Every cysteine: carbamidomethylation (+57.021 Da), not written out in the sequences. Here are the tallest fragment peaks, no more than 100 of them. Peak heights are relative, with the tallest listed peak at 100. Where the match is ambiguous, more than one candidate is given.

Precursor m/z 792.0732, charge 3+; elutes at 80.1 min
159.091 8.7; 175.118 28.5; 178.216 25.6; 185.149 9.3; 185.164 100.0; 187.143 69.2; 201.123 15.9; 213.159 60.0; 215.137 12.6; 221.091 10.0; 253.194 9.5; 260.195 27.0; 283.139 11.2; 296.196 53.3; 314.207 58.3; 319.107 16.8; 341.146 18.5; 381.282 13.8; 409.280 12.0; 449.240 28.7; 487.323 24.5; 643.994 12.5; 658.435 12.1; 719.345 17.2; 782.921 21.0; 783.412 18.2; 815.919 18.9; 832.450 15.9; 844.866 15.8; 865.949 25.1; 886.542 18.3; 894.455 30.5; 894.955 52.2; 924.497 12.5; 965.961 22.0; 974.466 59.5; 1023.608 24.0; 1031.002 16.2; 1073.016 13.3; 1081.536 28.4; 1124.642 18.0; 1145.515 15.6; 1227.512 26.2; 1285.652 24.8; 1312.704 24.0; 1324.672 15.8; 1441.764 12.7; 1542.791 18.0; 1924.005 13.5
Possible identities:
- IVTICGTSTEGMTHTQAVNLLK, 99%
Mods: only the fixed ones; Precursor error: -2.3 ppm; Explained intensity: 67%; Bond coverage: 14 of 21; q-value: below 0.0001; Protein: Multiple PDZ domain protein (MPDZ, O75970); Taxon: Homo sapiens; Measured neutral mass: 2373.198 Da; Stretches of unproven order: I1-V2, T7-S8, G11-M12, T15-V18, L21-K22
Marked peaks: 185.164 is a2; 187.143 is y3++; 201.123 is int. VT; 213.159 is b2; 215.137 is int. TI; 260.195 is y2; 296.196 is b3-H2O; 314.207 is b3; 319.107 is int. CGT; 409.280 is b4-H2O; 487.323 is y4; 865.949 is y16++; 886.542 is y8; 894.455 is y17++; 894.955 is y17++ isotope; 965.961 is y18-NH3++; 974.466 is y18++; 1023.608 is y9; 1031.002 is y19++; 1073.016 is y20-NH3++; 1081.536 is y20++; 1124.642 is y10; 1312.704 is y12; 1441.764 is y13; 1542.791 is y14

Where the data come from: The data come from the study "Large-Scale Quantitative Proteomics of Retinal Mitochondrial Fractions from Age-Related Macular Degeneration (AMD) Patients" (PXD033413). The sample comes from Homo sapiens. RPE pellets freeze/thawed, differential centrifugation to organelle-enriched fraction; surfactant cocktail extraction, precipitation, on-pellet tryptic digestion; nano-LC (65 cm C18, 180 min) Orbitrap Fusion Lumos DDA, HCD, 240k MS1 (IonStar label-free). Recorded for this sample: material: retinal pigment epithelium, organelle-enriched fraction; clinical group: no AMD (Minnesota Grading System stage 1). The protease used was trypsin. The data come from Orbitrap Fusion Lumos.